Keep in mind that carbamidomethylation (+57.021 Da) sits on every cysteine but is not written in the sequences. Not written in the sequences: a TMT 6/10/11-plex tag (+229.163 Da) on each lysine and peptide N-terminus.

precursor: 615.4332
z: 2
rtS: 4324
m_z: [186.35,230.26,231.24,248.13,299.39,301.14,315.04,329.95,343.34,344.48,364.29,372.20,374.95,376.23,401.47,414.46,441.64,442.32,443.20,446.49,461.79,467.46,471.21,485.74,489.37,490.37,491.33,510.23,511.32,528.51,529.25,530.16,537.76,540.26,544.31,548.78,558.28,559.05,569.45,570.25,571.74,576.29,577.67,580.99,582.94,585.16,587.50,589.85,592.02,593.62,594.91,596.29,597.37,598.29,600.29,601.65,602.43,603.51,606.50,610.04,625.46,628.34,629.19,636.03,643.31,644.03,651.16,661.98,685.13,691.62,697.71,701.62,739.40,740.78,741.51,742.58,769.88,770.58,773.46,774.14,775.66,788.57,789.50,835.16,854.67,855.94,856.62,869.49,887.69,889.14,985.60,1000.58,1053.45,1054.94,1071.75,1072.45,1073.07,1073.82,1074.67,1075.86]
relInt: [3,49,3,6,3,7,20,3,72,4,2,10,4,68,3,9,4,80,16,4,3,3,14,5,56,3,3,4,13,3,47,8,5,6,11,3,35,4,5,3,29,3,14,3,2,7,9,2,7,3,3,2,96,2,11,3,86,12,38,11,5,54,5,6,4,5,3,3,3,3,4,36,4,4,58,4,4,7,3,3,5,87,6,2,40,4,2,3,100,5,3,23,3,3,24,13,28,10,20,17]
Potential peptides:
1. LVSVLIK, more likely than not, 70%
2. LVSVLLK, less likely, 25%
Assignments, taking the likeliest candidate:
343.34,b1
376.23,y1
414.46,a2
442.32,b2
443.20,b2 isotope
471.21,y2-18
489.37,y2
490.37,y2 isotope
511.32,b3-18
529.25,b3
530.16,b3 isotope
602.43,y3
603.51,y3 isotope
606.50,parent-18(2+)
628.34,b4
629.19,b4 isotope
701.62,y4
741.51,b5
742.58,b5 isotope
770.58,y5-18
788.57,y5
789.50,y5 isotope
854.67,b6
887.69,y6

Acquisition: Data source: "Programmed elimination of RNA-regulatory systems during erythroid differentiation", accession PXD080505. The study covers Homo sapiens and Mus musculus. The study asks how the CTLH (GID) ubiquitin ligase complex, directed by YPEL5, eliminates RNA-regulatory proteins during late erythropoiesis. These runs are the 12 basic reversed-phase fractions of one TMT-multiplexed proteomics experiment on sorted blood reticulocytes, apparently comparing mice deficient in UBE2H or MAEA (CTLH pathway components) with controls. Conditions of this sample: material: sorted blood reticulocytes; method: TMT multiplexed, SPS-MS3 with FAIMS; fraction: BPRP fraction 02. The peptides result from digestion with trypsin. Spectra were acquired by CID fragmentation. Fragment m/z values are accurate only to about 0.5.